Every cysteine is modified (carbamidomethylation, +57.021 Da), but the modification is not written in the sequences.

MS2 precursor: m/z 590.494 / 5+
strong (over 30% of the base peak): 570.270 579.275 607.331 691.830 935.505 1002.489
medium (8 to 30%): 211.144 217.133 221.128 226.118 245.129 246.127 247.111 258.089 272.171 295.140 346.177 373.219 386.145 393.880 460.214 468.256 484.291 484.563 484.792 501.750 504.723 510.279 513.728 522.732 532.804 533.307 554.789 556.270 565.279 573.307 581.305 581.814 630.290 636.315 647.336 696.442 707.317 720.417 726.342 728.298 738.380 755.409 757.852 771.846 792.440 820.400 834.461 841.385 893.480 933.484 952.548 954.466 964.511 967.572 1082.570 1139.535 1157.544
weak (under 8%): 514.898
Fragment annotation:
272.171	y2 +PR
373.219	y3 +T
510.279	y4 +H
607.331	y5 +P
720.417	y6 +L
834.461	y7 +N
935.505	y8 +T
468.256	y8 2+
1082.570	y9 +F
393.880	y10 3+ +P
647.336	y11 2+ +N
954.466	y26 3+
522.732	b11 2+
1157.544	b12 +L
579.275	b12 2+
691.830	b14 2+ +PQ
771.846	b15 2+ +C
514.898	b15 3+
513.728	b11-H2O 2+
1139.535	b12-H2O
570.270	b12-H2O 2+
211.144	internal LP
217.133	internal PF-CO
226.118	internal PQ
245.129	internal PF
346.177	internal PFT
Call: STHAGHAGHTSLPQCINPFTNLPHTPR
Reliability: 0.99
PTMs: only the fixed ones; Chemical formula: C127H194N42O38S; Theoretical neutral mass: 2947.4260 Da; Explained intensity: 53%; Bond coverage: 15 of 26; Source protein: ATP-dependent RNA helicase DHX15 (DHX15, O43143); Residues: 100-126; Precursor neutral mass: 2947.434 Da; Order not shown by the fragments: T2-S11, P13-Q14, P26-R27

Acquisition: The sample derives from Homo sapiens. Sample conditions: strain: LoVo. How were the ions fragmented? By HCD.